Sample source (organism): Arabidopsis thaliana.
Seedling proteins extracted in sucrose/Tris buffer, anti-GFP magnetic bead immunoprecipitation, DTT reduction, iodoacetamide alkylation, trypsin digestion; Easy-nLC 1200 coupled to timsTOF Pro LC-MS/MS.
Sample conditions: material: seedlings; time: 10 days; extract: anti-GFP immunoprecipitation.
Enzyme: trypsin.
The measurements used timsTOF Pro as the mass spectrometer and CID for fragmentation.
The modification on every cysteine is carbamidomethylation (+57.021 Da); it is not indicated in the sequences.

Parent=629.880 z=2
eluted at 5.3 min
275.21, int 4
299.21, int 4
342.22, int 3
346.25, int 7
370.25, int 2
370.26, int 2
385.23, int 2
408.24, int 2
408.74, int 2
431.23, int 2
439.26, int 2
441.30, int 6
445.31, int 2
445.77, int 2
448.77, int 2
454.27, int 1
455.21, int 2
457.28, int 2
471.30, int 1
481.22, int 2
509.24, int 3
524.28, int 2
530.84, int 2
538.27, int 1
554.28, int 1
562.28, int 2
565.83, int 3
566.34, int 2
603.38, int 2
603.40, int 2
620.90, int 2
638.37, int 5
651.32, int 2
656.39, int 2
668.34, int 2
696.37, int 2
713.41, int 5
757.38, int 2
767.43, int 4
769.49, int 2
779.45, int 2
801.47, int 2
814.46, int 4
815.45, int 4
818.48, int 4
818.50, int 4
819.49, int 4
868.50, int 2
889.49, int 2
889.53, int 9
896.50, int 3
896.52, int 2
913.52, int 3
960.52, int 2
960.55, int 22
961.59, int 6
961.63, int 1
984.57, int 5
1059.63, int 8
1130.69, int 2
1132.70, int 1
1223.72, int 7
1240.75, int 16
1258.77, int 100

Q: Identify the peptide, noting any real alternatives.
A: KAVAATNGTVAKK (confidence 0.99)

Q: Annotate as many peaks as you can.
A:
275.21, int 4 y2
299.21, int 4 b3
342.22, int 3 unknown
346.25, int 7 y3
370.25, int 2 b4
370.26, int 2 unknown
385.23, int 2 unknown
408.24, int 2 unknown
408.74, int 2 unknown
431.23, int 2 unknown
439.26, int 2 unknown
441.30, int 6 unknown
445.31, int 2 y4
445.77, int 2 unknown
448.77, int 2 unknown
454.27, int 1 unknown
455.21, int 2 unknown
457.28, int 2 unknown
471.30, int 1 unknown
481.22, int 2 unknown
509.24, int 3 unknown
524.28, int 2 unknown
530.84, int 2 unknown
538.27, int 1 unknown
554.28, int 1 unknown
562.28, int 2 unknown
565.83, int 3 y12 2+
566.34, int 2 unknown
603.38, int 2 y6
603.40, int 2 unknown
620.90, int 2 unknown
638.37, int 5 b7-H2O
651.32, int 2 unknown
656.39, int 2 unknown
668.34, int 2 unknown
696.37, int 2 b8-NH3
713.41, int 5 unknown
757.38, int 2 unknown
767.43, int 4 unknown
769.49, int 2 unknown
779.45, int 2 unknown
801.47, int 2 unknown
814.46, int 4 unknown
815.45, int 4 unknown
818.48, int 4 y8
818.50, int 4 unknown
819.49, int 4 unknown
868.50, int 2 unknown
889.49, int 2 unknown
889.53, int 9 unknown
896.50, int 3 b10-NH3
896.52, int 2 unknown
913.52, int 3 b10
960.52, int 2 unknown
960.55, int 22 y10
961.59, int 6 unknown
961.63, int 1 unknown
984.57, int 5 b11
1059.63, int 8 y11
1130.69, int 2 unknown
1132.70, int 1 unknown
1223.72, int 7 unknown
1240.75, int 16 unknown
1258.77, int 100 unknown

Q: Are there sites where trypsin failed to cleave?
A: 2 (after K1 and K12).